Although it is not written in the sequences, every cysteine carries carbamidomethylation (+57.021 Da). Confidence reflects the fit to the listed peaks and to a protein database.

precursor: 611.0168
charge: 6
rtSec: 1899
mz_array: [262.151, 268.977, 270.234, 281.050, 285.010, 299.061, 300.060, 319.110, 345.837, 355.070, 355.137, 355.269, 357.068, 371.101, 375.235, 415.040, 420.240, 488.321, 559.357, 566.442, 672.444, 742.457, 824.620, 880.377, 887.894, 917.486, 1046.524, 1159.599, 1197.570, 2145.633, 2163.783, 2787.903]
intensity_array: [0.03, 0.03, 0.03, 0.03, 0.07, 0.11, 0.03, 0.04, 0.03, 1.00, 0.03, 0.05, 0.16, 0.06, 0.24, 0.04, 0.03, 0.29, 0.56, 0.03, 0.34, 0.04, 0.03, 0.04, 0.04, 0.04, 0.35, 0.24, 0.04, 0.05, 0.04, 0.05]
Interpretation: (ac)-DFLEIVGQVPLKGEVEISGAKNSALPILAAALLSR (prob. 50%)
Precursor neutral mass: 3660.057 Da
Ions assigned: 262.151 y2; 375.235 y3; 488.321 y4; 559.357 y5

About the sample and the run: Sample details: organism: Helicobacter pylori. Digested with trypsin.